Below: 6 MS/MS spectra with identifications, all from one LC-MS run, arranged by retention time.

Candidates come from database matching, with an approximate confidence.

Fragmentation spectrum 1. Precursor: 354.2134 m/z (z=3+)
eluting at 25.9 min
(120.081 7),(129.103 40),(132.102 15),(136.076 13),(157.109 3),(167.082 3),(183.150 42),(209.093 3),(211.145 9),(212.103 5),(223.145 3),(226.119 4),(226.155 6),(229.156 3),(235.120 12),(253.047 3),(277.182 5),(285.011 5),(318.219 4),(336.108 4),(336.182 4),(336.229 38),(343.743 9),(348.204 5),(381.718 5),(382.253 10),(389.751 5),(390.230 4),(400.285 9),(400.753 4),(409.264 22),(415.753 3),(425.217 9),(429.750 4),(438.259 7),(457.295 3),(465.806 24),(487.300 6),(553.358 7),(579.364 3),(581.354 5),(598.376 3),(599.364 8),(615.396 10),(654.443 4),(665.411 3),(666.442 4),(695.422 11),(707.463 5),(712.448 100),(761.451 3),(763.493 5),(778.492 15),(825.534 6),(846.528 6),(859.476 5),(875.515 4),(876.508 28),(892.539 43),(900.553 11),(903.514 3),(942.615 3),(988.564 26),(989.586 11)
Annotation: 132.10 = y1; 136.08 = imm Y; 389.75 = y6^2; 438.26 = y7-NH3^2; 579.36 = y4; 707.46 = y5; 778.49 = y6; 875.52 = y7-NH3; 892.54 = y7; 989.59 = y8
Peptide: APNAKRKYL
Probability: 0.99
Alternatives: none
Likely also present: HPLPKRQAL, 3+, precursor 353.89. Ions: 235.12 = b2; 348.20 = b3; 487.30 = y4; 615.40 = y5; 712.45 = y6; 825.53 = y7

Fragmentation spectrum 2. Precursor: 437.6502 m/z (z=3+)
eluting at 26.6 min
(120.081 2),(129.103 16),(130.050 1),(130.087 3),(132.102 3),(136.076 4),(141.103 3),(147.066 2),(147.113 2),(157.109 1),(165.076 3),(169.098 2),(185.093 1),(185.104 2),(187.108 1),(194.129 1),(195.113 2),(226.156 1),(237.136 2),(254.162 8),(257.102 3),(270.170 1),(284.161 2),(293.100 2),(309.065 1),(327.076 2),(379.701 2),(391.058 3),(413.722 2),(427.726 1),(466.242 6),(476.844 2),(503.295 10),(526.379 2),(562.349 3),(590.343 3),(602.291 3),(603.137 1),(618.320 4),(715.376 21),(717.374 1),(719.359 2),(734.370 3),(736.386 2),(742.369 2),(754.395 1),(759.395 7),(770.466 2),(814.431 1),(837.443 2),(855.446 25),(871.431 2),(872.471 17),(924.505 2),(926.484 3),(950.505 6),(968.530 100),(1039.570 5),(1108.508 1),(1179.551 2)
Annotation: 129.10 = y1-H2O; 130.09 = y1-NH3; 147.11 = y1; 476.84 = b8^2; 526.38 = b9^2
Peptide: KRKKVKLAVLK
Probability: 0.90
Alternatives: none

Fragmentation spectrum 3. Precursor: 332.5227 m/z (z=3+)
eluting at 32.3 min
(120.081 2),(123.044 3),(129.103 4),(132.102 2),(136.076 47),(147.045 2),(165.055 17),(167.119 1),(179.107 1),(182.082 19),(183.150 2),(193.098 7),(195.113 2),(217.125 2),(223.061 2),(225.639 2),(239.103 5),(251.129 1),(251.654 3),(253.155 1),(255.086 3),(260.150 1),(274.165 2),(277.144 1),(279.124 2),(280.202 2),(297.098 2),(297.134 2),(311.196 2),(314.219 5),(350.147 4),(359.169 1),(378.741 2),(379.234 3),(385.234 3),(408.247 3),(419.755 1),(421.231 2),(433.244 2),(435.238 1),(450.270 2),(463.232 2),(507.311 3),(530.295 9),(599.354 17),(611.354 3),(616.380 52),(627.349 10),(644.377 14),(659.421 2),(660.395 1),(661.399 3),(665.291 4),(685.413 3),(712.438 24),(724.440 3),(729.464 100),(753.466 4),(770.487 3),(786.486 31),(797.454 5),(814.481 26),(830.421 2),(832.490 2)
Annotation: 136.08 = imm Y; 182.08 = y1; 217.13 = b3-NH3^2; 225.64 = b3^2; 239.10 = y2; 274.17 = b4^2; 277.14 = b2-NH3; 379.23 = b6^2; 433.24 = b3-NH3; 450.27 = b3; 530.30 = b4-NH3; 616.38 = a5; 627.35 = b5-NH3; 644.38 = b5; 786.49 = a7; 797.45 = b7-NH3; 814.48 = b7
Peptide: HRRPPIGY
Probability: 0.99
Alternatives: none

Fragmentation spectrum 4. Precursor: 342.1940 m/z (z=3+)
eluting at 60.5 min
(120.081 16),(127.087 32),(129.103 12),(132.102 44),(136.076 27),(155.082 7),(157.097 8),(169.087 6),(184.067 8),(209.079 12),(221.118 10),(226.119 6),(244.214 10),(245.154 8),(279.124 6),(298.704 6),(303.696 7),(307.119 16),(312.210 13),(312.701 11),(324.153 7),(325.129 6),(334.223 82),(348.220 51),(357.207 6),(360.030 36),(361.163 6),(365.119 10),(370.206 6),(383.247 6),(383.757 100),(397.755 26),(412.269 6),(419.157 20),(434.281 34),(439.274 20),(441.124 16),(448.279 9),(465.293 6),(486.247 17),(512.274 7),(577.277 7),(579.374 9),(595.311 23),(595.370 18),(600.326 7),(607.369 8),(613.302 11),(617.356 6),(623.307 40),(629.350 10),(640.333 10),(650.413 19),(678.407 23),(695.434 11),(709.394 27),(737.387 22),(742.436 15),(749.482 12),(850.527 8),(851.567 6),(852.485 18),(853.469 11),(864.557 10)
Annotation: 120.08 = imm F; 127.09 = a2; 132.10 = y1; 155.08 = b2; 595.37 = y5; 742.44 = y6; 853.47 = y7-NH3
Peptide: GPQFARHVL
Probability: 0.90
Alternatives: none

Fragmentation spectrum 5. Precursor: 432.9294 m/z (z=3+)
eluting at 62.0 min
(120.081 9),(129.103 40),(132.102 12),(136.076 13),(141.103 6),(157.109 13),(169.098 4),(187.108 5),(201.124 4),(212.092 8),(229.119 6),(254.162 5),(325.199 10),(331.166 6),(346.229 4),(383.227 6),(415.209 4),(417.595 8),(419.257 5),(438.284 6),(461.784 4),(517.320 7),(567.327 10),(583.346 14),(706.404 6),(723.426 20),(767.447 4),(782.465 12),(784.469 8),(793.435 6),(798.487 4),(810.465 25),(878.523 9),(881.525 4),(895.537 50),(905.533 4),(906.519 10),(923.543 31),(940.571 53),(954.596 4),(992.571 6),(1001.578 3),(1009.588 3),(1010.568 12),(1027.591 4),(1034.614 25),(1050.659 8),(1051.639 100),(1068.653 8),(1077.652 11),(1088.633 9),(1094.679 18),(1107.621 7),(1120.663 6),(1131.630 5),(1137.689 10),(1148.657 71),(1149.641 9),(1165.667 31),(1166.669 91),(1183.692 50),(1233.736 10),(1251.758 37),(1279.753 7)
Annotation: 132.10 = y1; 229.12 = y2-NH3; 254.16 = b2; 325.20 = b3; 438.28 = b4; 517.32 = b9-H2O^2; 567.33 = b5; 583.35 = b10^2; 706.40 = b6-NH3; 723.43 = b6; 782.47 = a7; 793.44 = b7-NH3; 810.47 = b7; 905.53 = b8-H2O; 906.52 = b8-NH3; 923.54 = b8; 1034.61 = b9-NH3; 1051.64 = b9; 1148.66 = b10-NH3
Peptide: RPALERSLKNL
Probability: 0.99
Alternatives: none

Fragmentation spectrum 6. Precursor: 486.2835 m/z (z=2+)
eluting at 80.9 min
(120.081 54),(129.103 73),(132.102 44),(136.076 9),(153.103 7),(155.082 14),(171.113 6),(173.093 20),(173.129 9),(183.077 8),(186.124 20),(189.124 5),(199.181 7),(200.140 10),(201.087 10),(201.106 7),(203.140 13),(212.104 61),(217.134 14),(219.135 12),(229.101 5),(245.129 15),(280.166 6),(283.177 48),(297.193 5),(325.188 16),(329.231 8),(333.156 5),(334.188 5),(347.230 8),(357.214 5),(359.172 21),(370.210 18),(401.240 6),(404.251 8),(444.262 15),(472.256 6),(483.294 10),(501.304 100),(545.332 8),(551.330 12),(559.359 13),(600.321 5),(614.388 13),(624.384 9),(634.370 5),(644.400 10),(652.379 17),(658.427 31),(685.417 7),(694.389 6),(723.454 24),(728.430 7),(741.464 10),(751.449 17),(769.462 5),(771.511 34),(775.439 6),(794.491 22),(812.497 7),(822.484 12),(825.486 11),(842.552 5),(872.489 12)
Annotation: 132.10 = y1; 171.11 = y2-H2O; 189.12 = y2; 545.33 = y5; 644.40 = y6; 775.44 = y7; 872.49 = y8
Peptide: VPMVKEVGL
Probability: 0.90
Alternatives: none
Likely also present: FPNIPGKSL, 2+, precursor 486.78. Ions: 219.14 = y2; 245.13 = b2; 347.23 = y3; 359.17 = b3; 404.25 = y4; 472.26 = b4; 501.30 = y5; 614.39 = y6; 728.43 = y7; 825.49 = y8

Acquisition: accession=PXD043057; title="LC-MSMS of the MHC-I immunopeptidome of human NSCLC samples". The material is from Homo sapiens. The spectra come from peptides that were not subjected to protease digestion. MS instrument: orbitrap.